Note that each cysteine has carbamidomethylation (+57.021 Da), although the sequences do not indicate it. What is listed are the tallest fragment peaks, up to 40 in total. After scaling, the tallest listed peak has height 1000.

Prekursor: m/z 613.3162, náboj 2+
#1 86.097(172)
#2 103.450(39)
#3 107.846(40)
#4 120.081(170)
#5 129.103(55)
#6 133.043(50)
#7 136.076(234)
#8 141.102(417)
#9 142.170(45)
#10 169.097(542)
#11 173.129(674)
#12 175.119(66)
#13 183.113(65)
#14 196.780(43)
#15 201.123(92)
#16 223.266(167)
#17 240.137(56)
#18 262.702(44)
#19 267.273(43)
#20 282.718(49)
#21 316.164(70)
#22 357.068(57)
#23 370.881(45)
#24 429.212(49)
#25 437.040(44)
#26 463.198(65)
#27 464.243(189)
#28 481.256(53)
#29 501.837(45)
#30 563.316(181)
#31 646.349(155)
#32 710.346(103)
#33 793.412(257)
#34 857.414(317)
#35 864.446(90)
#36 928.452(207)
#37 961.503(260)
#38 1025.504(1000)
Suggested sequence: SLPAFM(ox)VSTTR
How sure: 99%
Chemical formula: C53H88N14O17S | Precursor mass error: +0.5 ppm | Bond coverage: 7 of 10 | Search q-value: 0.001 | Protein's organism: Verticillium dahliae | Observed mass: 1224.618 Da
Assigned peaks: Imm-L/I (86.097), Imm-F (120.081), PA-CO internal (141.102), PA internal (169.097), a2+ (173.129), y1+ (175.119), b2-H2O+ (183.113), b2+ (201.123), PAF internal (316.164), y7++ (429.212), PAFM(ox) internal (463.198), y4+ (464.243), y5+ (563.316), y6-CH4SO+ (646.349), y6+ (710.346), y7-CH4SO+ (793.412), y7+ (857.414), y8+ (928.452), y9-CH4SO+ (961.503), y9+ (1025.504)

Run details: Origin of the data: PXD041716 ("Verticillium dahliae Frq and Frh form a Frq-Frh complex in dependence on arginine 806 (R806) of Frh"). The sample is from Verticillium dahliae JR2. Conditions of this sample: strain: JR2; material: mycelium; medium: simulated xylem medium; time: 2 days; extract: GFP pull-down eluate. enzyme=trypsin. The experiment used Q Exactive HF as its mass spectrometer. Charge deconvolution was applied to those fragments whose charge was readable.